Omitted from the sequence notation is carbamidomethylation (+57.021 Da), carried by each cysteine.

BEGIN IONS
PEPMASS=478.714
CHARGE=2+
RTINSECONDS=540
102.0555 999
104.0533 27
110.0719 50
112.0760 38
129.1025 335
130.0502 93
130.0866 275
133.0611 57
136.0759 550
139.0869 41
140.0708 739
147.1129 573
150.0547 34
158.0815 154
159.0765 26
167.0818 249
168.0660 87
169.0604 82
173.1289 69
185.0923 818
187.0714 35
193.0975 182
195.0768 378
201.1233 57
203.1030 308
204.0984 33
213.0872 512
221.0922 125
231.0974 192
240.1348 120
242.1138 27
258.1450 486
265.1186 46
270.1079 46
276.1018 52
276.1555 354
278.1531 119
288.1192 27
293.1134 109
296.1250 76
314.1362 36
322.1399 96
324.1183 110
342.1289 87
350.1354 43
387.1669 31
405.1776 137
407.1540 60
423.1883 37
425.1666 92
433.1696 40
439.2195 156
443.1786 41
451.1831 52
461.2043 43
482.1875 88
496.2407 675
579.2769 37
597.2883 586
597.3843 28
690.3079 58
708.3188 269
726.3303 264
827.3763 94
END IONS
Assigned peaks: [(102.0555, "a1"), (129.1025, "y1-H2O"), (130.0866, "y1-NH3"), (136.0759, "immonium Y"), (147.1129, "y1"), (159.0765, "internal-TG"), (193.0975, "internal-GY-CO"), (203.1030, "a2"), (213.0872, "b2-H2O"), (221.0922, "internal-GY"), (231.0974, "b2"), (258.1450, "y2-H2O"), (265.1186, "internal-YE-CO"), (270.1079, "internal-ETG-H2O"), (276.1555, "y2"), (288.1192, "internal-ETG"), (293.1134, "internal-YE"), (322.1399, "internal-TGY"), (342.1289, "b3-H2O"), (350.1354, "internal-GYE"), (439.2195, "y3"), (443.1786, "b4-H2O"), (451.1831, "internal-ETGY"), (496.2407, "y4"), (579.2769, "y5-H2O"), (597.2883, "y5"), (708.3188, "y6-H2O"), (726.3303, "y6"), (827.3763, "y7")]
Call: ETETGYEK - firm, 99%
Formula: C40H61N9O18
Matched intensity: 64%
Backbone bonds with an ion: 7 of 7
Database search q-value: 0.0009
Precursor neutral mass: 955.413 Da
Order not fixed by the main ion series: none

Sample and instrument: Digestion protease: trypsin. MS/MS on Q Exactive HF, fragmentation by HCD.